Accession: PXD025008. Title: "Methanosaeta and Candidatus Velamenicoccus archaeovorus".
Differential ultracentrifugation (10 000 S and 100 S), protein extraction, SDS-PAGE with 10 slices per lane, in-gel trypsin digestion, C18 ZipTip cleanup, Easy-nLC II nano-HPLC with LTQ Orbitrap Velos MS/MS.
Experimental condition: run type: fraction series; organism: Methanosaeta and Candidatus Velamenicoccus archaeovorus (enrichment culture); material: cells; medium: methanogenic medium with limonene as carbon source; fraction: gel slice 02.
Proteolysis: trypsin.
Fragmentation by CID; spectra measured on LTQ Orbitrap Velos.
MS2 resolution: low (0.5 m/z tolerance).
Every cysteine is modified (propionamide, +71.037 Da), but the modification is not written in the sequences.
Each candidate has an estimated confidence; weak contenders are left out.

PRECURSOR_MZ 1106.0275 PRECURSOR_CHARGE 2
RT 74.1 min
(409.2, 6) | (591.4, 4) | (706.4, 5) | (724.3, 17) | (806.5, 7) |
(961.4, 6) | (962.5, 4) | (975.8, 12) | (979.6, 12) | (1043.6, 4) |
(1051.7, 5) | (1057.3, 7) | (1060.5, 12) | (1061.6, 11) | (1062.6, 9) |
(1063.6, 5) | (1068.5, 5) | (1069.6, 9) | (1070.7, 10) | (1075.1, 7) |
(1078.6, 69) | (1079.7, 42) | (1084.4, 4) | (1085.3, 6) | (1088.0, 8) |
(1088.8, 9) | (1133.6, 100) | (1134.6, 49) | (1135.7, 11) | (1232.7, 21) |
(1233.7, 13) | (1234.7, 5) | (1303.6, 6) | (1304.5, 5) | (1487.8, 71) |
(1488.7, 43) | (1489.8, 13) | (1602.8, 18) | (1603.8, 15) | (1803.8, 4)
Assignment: NFFSLDPSAVPTEAAWM[+15.9949]VGR (probable)
Mods: oxidation on M17; Molecular formula: C100H147N25O30S; Theoretical neutral mass: 2210.0466 Da; Bonds covered: 8 of 19; Precursor neutral mass: 2210.040 Da
What each peak is: 409.2 b(3) | 591.4 b(5)-18 | 706.4 b(6)-18 | 724.3 b(6) | 806.5 y(7) | 961.4 b(9)-18 | 975.8 y(18)^2 | 979.6 b(9) | 1060.5 b(10)-18 | 1078.6 b(10) | 1079.7 b(10) isotope | 1133.6 y(10) | 1134.6 y(10) isotope | 1232.7 y(11) | 1233.7 y(11) isotope | 1303.6 y(12) | 1304.5 y(12) isotope | 1487.8 y(14) | 1488.7 y(14) isotope | 1602.8 y(15) | 1603.8 y(15) isotope